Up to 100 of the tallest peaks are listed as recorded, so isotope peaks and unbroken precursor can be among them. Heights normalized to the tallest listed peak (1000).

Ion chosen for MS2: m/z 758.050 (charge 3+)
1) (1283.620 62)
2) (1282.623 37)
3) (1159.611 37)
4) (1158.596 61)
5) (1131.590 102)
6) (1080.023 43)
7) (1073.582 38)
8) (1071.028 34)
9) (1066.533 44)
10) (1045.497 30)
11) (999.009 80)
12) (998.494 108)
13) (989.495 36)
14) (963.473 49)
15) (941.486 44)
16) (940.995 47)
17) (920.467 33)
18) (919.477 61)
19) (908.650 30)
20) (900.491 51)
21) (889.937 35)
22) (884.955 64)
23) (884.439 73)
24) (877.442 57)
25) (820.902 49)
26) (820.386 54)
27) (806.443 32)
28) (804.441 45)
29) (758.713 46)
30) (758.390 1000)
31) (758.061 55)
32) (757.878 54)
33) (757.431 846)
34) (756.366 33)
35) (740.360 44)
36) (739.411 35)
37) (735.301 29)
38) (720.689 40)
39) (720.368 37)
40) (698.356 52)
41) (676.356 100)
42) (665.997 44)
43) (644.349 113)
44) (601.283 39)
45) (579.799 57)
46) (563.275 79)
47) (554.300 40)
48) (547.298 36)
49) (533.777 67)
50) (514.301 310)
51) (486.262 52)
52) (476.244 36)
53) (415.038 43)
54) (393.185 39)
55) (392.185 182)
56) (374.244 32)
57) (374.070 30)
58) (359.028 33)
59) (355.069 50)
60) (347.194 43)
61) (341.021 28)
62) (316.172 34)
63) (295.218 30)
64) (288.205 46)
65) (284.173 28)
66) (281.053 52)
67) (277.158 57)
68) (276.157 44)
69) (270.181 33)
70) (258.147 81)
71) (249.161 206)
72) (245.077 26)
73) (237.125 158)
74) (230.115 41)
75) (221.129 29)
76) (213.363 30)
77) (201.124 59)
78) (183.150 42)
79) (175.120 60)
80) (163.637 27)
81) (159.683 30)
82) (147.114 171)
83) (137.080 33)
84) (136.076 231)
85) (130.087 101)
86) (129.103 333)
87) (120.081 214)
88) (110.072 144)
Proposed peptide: IYDLKEDITDFDKLSEAEK (very high)
Modifications: none; Elemental formula: C101H158N22O37; Cleavages seen: 16 of 18; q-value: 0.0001; From protein: Altered inheritance of mitochondria protein 9, mitochondrial (AIM9, P40053); Residues: 461-479; Species: Saccharomyces cerevisiae; Precursor neutral mass: 2271.128 Da
Annotated peaks: [(147.114, "y1+"), (276.157, "y2+"), (347.194, "y3+"), (476.244, "y4+"), (563.275, "y5+"), (676.356, "y6+"), (804.441, "y7+"), (919.477, "y8+"), (1066.533, "y9+"), (533.777, "y9++"), (1282.623, "y11+"), (698.356, "y12++"), (820.386, "y14++"), (884.439, "y15++"), (940.995, "y16++"), (998.494, "y17++"), (665.997, "y17+++"), (1080.023, "y18++"), (277.158, "b2+"), (392.185, "b3+"), (877.442, "b7+"), (963.473, "b16++"), (999.009, "b17++"), (129.103, "y1-H2O+"), (130.087, "y1-NH3+"), (258.147, "y2-H2O+"), (989.495, "y17-H2O++"), (1071.028, "y18-H2O++"), (889.937, "b15-H2O++"), (249.161, "a2+"), (201.124, "internal LS"), (245.077, "internal ED"), (120.081, "immonium F"), (136.076, "immonium Y"), (137.080, "immonium Y M+1"), (393.185, "b3+ M+1")]

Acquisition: Organism: Saccharomyces cerevisiae. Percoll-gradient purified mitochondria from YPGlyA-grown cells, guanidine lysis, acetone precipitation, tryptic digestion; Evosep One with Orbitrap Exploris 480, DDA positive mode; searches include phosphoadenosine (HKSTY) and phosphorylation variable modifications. Experimental condition: material: mitochondria; genotype: wild type; method: Orbitrap Exploris 480, DDA positive mode. Digestion protease: trypsin. Frag. method: HCD.